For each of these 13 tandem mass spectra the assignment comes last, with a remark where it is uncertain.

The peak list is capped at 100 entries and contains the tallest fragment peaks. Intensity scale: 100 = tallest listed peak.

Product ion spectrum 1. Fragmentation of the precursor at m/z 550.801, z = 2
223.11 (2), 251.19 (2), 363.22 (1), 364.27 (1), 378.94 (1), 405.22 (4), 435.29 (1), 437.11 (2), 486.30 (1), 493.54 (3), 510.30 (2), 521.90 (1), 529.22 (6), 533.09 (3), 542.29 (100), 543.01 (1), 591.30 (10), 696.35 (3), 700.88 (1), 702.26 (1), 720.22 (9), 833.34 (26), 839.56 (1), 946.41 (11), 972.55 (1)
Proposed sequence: [+26.0157]-KLLEGEETR 0.85
Calculated mass: 1099.5873 Da | Bond coverage: 5 of 8 | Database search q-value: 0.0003
Peak annotations: 833.34 y7 | 946.41 y8 | 591.30 y5 | 720.22 y6 | 405.22 y3 | 696.35 b6 | 510.30 b4 | 363.22 b3-H2O | 702.26 y6-H2O

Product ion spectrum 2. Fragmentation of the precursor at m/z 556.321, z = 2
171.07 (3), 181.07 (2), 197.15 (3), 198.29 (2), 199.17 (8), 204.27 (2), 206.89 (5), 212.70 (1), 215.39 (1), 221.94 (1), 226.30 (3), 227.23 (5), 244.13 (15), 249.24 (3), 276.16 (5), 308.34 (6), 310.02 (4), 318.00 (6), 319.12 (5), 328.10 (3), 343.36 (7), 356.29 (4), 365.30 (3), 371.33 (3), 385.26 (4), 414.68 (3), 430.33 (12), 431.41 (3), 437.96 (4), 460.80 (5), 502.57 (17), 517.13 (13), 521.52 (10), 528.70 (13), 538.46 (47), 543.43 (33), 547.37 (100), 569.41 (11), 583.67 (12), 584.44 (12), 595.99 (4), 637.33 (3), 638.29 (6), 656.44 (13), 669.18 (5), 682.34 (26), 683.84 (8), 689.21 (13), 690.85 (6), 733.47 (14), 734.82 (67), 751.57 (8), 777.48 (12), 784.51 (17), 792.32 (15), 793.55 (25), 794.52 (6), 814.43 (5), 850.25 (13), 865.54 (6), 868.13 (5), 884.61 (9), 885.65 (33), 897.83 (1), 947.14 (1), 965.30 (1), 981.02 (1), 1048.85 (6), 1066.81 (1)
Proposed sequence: [+26.0157]-EATQILSVPK 0.80
Peak annotations: 547.37 p-H2O²⁺ | 885.65 y8 | 543.43 y5 | 682.34 b6 | 784.51 y7 | 244.13 y2 | 656.44 y6 | 430.33 y4 | 569.41 b5 | 199.17 a2 | 751.57 b7-H2O | 343.36 y3 | 328.10 b3 | 431.41 y4+i | 226.30 y2-H2O

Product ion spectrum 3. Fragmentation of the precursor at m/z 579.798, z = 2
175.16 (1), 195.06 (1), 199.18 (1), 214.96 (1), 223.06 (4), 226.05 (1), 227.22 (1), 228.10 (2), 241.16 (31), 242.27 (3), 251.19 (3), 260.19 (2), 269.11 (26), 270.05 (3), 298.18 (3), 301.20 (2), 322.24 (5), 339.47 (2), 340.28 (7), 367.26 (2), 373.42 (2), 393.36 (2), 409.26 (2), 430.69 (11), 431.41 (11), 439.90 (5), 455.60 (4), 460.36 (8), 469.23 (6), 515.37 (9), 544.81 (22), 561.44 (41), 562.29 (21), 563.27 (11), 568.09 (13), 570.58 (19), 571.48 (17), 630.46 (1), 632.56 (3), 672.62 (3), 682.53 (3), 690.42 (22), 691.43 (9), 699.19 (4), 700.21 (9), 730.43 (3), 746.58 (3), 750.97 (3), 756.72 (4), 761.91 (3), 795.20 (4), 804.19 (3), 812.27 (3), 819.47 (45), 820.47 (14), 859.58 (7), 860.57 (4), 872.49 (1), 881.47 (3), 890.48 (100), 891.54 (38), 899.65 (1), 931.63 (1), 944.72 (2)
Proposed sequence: [+26.0157]-ELAEDDSILK 0.50
Peak annotations: 890.48 y8 | 819.47 y7 | 891.54 y8+i | 241.16 a2 | 269.11 b2 | 690.42 y6 | 820.47 y7+i | 691.43 y6+i | 460.36 y4 | 340.28 b3 | 469.23 b4 | 322.24 b3-H2O | 699.19 b6 | 881.47 b8-H2O | 251.19 b2-H2O | 260.19 y2 | 872.49 y8-H2O

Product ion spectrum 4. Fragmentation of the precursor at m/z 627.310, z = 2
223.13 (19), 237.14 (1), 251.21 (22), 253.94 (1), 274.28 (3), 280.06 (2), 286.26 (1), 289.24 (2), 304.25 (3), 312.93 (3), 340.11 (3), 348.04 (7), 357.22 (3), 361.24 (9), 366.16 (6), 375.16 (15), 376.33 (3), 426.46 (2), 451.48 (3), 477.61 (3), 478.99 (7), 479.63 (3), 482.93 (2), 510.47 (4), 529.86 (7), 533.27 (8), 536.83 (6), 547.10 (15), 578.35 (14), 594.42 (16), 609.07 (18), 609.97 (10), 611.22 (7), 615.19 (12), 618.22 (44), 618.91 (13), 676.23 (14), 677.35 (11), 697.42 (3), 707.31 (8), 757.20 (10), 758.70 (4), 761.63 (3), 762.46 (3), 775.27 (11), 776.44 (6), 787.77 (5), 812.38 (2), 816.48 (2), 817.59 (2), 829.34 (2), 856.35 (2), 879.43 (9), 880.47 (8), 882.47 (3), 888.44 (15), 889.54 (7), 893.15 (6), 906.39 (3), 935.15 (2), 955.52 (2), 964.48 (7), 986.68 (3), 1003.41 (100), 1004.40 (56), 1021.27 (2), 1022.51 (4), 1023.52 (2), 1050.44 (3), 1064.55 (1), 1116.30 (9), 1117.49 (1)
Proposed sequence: HIDLVEGDE[+14.0157]GR 0.90
Calculated mass: 1252.6048 Da | Bond coverage: 8 of 10 | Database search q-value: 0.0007
Peak annotations: 1003.41 y9 | 1004.40 y9+i | 618.22 p-H2O²⁺ | 251.21 b2 | 223.13 a2 | 888.44 y8 | 375.16 y3 | 547.10 y5 | 578.35 b5 | 676.23 y6 | 775.27 y7 | 757.20 y7-H2O | 1116.30 y10 | 879.43 b8 | 707.31 b6 | 348.04 b3-H2O | 889.54 y8+i | 366.16 b3 | 776.44 y7+i | 1022.51 b9 | 274.28 y5²⁺ | 357.22 y3-H2O | 376.33 y3+i | 1023.52 b9+i | 1117.49 y10+i

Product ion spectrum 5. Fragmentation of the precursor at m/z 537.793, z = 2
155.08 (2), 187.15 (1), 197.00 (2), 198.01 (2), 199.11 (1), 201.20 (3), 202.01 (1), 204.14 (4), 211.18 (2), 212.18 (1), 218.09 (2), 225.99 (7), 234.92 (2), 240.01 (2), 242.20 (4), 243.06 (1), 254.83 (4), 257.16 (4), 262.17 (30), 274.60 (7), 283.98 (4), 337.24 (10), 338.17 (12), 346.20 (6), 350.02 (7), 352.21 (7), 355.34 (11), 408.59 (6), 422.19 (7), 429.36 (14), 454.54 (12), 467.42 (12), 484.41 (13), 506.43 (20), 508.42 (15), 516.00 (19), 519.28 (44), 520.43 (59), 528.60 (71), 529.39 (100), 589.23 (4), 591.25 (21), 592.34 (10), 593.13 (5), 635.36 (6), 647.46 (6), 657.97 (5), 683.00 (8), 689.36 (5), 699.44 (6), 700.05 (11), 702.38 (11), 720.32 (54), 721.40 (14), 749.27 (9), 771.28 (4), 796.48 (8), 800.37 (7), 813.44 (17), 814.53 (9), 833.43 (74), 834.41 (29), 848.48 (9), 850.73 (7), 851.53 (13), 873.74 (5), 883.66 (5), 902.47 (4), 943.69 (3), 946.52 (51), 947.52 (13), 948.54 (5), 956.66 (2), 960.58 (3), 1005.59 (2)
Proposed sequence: KLLEGE[+14.0157]ESR 0.45; KLLEGEE[+14.0157]SR 0.45
Peak annotations (top candidate): 833.43 y7 | 528.60 p-H2O²⁺ | 720.32 y6 | 946.52 y8 | 262.17 y2 | 834.41 y7+i | 591.25 y5 | 813.44 b7 | 721.40 y6+i | 484.41 b4 | 947.52 y8+i | 338.17 b3-NH3 | 702.38 y6-H2O | 355.34 b3 | 592.34 y5+i | 337.24 b3-H2O | 814.53 b7+i | 796.48 b7-NH3 | 242.20 b2

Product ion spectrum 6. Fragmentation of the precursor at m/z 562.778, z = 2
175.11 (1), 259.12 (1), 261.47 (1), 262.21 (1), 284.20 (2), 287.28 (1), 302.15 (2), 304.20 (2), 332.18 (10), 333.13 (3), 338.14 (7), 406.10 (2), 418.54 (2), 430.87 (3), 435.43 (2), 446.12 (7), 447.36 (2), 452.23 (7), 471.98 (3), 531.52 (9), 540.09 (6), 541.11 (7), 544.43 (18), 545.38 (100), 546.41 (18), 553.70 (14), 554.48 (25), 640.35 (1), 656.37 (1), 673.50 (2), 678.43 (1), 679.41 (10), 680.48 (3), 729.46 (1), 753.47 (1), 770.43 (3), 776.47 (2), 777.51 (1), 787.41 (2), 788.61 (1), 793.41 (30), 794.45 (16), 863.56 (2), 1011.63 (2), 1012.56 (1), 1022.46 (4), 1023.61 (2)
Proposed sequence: LW[+31.9898]NLNNYR 0.90
Calculated mass: 1123.5411 Da | Bond coverage: 5 of 7 | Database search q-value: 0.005
Peak annotations: 793.41 y6 | 794.45 y6+i | 553.70 p-H2O²⁺ | 679.41 y5 | 332.18 b2 | 338.14 y2 | 452.23 y3 | 446.12 b3 | 770.43 b6-NH3 | 680.48 y5+i | 787.41 b6 | 304.20 a2 | 673.50 b5 | 175.11 y1

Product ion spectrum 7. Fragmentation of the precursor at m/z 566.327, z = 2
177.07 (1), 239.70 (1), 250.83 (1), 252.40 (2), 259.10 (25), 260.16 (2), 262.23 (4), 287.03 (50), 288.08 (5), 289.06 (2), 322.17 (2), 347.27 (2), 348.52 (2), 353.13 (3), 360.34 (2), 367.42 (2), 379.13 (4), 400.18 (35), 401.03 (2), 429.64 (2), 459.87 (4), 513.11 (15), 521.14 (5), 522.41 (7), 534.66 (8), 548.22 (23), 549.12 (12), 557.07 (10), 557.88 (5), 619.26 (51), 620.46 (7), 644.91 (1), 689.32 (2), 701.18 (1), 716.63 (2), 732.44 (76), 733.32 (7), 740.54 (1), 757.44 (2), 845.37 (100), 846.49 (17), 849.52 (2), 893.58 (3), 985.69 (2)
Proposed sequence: [+26.0157]-FLILPDM[+15.9949]LK 0.85
Calculated mass: 1130.6410 Da | Bond coverage: 4 of 8 | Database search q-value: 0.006
Peak annotations: 845.37 y7 | 732.44 y6 | 619.26 y5 | 287.03 b2 | 400.18 b3 | 259.10 a2 | 846.49 y7+i | 513.11 b4 | 557.07 p-H2O²⁺ | 733.32 y6+i | 522.41 y4 | 401.03 b3+i

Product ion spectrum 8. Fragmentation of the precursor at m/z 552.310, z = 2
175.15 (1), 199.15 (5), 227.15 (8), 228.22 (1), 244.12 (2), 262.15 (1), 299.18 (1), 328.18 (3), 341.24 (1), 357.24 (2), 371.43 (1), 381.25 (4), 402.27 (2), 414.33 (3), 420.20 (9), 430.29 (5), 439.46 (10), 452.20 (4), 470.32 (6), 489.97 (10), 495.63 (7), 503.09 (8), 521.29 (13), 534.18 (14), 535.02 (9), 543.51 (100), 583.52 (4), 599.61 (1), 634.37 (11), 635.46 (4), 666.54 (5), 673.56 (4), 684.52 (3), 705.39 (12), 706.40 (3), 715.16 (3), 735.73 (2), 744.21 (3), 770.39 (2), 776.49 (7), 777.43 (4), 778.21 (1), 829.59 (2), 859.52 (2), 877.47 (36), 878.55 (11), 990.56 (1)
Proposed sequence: ILTAALTC[+57.0215]P[+15.9949]K 0.75
Peak annotations: 543.51 p-H2O²⁺ | 877.47 y8 | 521.29 y4 | 705.39 y6 | 878.55 y8+i | 634.37 y5 | 439.46 y8²⁺ | 420.20 y3 | 227.15 b2 | 776.49 y7 | 470.32 b5 | 199.15 a2 | 666.54 b7-H2O | 430.29 y8-H2O²⁺ | 777.43 y7+i | 583.52 b6 | 381.25 b4-H2O | 635.46 y5+i | 706.40 y6+i | 684.52 b7 | 328.18 b3 | 859.52 y8-H2O

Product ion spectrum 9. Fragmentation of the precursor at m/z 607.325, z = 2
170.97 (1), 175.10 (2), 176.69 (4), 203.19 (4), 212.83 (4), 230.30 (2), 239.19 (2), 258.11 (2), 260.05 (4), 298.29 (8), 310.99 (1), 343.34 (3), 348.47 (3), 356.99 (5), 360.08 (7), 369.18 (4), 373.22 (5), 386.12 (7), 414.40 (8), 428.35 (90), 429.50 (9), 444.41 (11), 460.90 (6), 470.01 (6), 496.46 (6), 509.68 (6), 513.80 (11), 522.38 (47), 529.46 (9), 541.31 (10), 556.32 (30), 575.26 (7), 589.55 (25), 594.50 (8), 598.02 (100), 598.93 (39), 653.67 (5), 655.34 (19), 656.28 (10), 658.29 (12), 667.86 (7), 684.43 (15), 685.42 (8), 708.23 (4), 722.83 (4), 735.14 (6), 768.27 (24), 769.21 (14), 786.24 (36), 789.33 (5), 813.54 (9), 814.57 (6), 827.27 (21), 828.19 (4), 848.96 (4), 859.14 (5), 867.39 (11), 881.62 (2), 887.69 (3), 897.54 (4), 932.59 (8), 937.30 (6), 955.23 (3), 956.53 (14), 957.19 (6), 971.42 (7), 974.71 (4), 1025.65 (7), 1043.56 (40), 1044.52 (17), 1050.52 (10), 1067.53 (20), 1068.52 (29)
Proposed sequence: AVSEE[+14.0157]QQPALK 0.85
Calculated mass: 1212.6350 Da | Bond coverage: 8 of 10 | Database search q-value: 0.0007
Peak annotations: 598.02 p-H2O²⁺ | 428.35 y4 | 522.38 y9²⁺ | 1043.56 y9 | 786.24 b7 | 556.32 y5 | 768.27 b7-H2O | 1067.53 b10 | 1044.52 y9+i | 684.43 y6 | 769.21 b7-H2O+i | 956.53 y8 | 658.29 b6 | 1050.52 b10-NH3 | 429.50 y4+i | 414.40 y7²⁺ | 685.42 y6+i | 369.18 b4-H2O | 260.05 y2 | 258.11 b3

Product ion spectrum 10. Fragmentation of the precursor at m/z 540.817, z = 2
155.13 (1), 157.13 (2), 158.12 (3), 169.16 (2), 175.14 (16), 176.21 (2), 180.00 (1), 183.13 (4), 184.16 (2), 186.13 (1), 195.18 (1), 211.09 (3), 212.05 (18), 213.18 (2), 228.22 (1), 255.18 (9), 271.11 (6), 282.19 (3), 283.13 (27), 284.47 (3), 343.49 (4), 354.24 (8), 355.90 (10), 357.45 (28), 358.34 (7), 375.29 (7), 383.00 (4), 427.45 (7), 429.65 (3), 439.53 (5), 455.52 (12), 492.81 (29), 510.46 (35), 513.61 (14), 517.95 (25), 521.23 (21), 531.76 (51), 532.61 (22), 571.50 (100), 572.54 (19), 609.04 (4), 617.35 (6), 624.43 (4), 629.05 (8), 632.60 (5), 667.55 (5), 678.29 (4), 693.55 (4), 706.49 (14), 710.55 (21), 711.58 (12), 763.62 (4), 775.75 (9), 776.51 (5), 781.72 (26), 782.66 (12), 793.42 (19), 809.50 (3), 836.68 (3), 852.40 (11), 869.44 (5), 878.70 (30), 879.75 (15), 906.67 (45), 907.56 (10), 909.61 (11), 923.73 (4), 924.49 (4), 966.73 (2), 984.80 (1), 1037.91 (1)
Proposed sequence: [+26.0157]-AGGAARPVSLR 0.90
Calculated mass: 1079.6200 Da | Bond coverage: 8 of 10 | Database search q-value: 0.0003
Peak annotations: 571.50 y5 | 531.76 p-H2O²⁺ | 906.67 b10 | 510.46 b6 | 283.13 b4 | 710.55 y6-NH3 | 793.42 b9 | 572.54 y5+i | 212.05 b3 | 175.14 y1 | 706.49 b8 | 711.58 y6-NH3+i | 909.61 y9-NH3 | 907.56 b10+i | 255.18 a4 | 354.24 b5 | 375.29 y3 | 869.44 y8 | 158.12 y1-NH3 | 157.13 y1-H2O | 155.13 b2

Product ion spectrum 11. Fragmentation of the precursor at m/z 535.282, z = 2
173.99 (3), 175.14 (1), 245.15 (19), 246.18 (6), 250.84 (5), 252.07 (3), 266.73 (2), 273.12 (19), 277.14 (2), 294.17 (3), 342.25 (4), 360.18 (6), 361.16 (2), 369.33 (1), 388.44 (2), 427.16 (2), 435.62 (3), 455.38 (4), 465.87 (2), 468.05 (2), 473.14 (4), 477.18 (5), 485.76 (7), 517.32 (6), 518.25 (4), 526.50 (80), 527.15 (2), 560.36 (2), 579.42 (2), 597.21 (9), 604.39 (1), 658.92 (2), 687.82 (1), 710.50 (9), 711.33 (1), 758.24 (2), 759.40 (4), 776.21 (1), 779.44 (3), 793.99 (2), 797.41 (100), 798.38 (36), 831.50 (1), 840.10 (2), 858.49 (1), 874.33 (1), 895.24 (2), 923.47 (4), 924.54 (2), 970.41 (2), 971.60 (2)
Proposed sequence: none found

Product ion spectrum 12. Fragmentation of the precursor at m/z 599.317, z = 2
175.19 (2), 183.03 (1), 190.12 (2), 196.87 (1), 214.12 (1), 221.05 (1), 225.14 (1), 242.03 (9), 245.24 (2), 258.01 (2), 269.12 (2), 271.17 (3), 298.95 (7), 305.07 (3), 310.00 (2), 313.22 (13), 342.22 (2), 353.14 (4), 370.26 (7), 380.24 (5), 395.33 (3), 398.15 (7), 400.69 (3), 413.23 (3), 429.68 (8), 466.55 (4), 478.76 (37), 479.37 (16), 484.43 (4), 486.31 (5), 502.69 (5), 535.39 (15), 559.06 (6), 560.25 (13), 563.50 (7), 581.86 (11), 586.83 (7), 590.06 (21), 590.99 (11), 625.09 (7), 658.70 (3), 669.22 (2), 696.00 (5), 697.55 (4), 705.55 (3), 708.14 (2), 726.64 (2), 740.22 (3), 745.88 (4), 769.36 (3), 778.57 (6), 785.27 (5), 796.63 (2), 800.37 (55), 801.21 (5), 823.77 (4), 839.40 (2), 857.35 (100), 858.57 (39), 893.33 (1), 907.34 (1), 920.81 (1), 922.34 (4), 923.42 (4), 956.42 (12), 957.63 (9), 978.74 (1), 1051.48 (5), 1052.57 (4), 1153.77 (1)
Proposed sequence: AGLVGPE[+14.0157]FHEK 0.90
Calculated mass: 1196.6190 Da | Bond coverage: 7 of 10 | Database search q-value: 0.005
Peak annotations: 857.35 y7 | 800.37 y6 | 478.76 y8²⁺ | 590.06 p-H2O²⁺ | 535.39 y9²⁺ | 313.22 a4 | 560.25 y4 | 956.42 y8 | 242.03 b3 | 429.68 y7²⁺ | 398.15 b5 | 370.26 a5 | 380.24 b5-H2O | 801.21 y6+i | 785.27 b8 | 922.34 b9 | 400.69 y6²⁺ | 413.23 y3 | 258.01 y2-H2O | 839.40 y7-H2O | 214.12 a3

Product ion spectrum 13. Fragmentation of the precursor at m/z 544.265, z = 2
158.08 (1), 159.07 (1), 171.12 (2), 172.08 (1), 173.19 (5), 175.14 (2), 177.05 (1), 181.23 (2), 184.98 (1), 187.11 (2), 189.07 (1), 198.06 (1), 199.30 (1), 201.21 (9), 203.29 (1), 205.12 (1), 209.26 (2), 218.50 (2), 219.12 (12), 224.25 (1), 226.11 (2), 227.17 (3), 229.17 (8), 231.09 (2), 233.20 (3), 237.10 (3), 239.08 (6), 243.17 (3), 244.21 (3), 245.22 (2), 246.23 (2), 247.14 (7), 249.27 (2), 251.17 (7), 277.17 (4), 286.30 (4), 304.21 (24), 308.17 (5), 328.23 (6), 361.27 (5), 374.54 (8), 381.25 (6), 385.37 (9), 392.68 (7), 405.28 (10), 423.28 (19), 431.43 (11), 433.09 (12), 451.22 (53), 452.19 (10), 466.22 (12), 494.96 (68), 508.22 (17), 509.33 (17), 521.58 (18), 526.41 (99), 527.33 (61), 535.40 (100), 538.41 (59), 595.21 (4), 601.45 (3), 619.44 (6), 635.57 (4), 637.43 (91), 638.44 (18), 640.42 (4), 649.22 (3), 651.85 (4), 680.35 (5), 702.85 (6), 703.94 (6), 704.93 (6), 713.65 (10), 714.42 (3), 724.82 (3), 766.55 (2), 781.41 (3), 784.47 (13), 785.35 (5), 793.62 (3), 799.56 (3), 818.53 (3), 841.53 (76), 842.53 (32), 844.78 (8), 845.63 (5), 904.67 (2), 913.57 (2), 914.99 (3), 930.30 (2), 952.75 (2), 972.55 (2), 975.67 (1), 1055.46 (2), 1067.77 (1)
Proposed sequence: [+42.0106]-GFGFVSFER 0.85
Calculated mass: 1086.5134 Da | Bond coverage: 5 of 8 | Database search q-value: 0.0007
Peak annotations: 535.40 p-H2O²⁺ | 637.43 y5 | 841.53 y7 | 494.96 y8²⁺ | 538.41 y4 | 451.22 y3 or b4 | 842.53 y7+i | 304.21 y2 or b3 | 423.28 a4 | 638.44 y5+i | 784.47 y6 or b7 | 219.12 a2 | 229.17 b2-H2O | 247.14 b2 | 913.57 b8

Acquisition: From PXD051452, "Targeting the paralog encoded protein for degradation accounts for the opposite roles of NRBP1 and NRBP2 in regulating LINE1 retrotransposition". This one is from Homo sapiens. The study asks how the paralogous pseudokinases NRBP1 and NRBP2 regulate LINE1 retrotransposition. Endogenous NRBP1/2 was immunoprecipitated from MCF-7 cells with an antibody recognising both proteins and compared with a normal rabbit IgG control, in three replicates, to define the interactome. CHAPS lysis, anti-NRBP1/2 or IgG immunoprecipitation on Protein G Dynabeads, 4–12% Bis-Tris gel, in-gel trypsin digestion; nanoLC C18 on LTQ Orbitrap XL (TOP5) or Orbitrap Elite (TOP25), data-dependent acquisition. Protein cleavage by trypsin. Fragment tolerance: 0.5 m/z.